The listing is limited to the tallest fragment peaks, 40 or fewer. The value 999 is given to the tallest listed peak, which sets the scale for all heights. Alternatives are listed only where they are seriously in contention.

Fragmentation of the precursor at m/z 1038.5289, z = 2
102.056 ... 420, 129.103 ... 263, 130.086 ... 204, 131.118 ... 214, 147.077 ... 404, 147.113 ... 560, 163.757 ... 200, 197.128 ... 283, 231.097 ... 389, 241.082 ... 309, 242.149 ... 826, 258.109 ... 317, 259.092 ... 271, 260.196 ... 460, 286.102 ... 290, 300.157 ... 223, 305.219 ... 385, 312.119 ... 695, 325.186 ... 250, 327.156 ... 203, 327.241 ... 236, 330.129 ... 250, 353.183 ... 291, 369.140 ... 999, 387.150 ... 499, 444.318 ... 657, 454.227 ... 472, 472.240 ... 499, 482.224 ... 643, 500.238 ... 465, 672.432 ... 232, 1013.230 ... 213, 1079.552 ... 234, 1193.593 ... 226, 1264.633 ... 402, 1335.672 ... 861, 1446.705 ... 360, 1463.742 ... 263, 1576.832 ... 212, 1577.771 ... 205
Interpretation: EEAGLIQAANYEDDIALLK, probability 0.99
Mods: none
Monoisotopic mass: 2075.0423 Da
Error: +0.5 ppm
Matched intensity: 76%
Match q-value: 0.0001
From protein: 3-hydroxyacyl-CoA dehydrogenase/enoyl-CoA hydratase family protein (H16_A0461, Q0KEG0)
Position in protein: 67-85
Residues the ladder does not order: Y11-D13, D14-I15, A16-L17
Explained peaks:
102.056 ... 420 a1, 129.103 ... 263 y1-H2O, 130.086 ... 204 y1-NH3, 131.118 ... 214 ?, 147.077 ... 404 ?, 147.113 ... 560 y1, 163.757 ... 200 ?, 197.128 ... 283 ?, 231.097 ... 389 a2, 241.082 ... 309 b2-H2O, 242.149 ... 826 int IQ, 258.109 ... 317 int EAG, 259.092 ... 271 b2, 260.196 ... 460 y2, 286.102 ... 290 ?, 300.157 ... 223 int DIA, 305.219 ... 385 ?, 312.119 ... 695 b3-H2O, 325.186 ... 250 ?, 327.156 ... 203 ?, 327.241 ... 236 ?, 330.129 ... 250 b3, 353.183 ... 291 ?, 369.140 ... 999 b4-H2O, 387.150 ... 499 b4, 444.318 ... 657 y4, 454.227 ... 472 ?, 472.240 ... 499 a5, 482.224 ... 643 b5-H2O, 500.238 ... 465 b5, 672.432 ... 232 y6, 1013.230 ... 213 ?, 1079.552 ... 234 y9, 1193.593 ... 226 y10, 1264.633 ... 402 y11, 1335.672 ... 861 y12, 1446.705 ... 360 y13-NH3, 1463.742 ... 263 y13, 1576.832 ... 212 y14, 1577.771 ... 205 ?

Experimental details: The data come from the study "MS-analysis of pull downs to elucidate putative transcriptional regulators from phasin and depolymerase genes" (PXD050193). The biological material was derived from Cupriavidus necator H16. Proteolytic enzyme: trypsin. MS used: Q Exactive HF. Note that fragments of known charge are reported as if singly charged.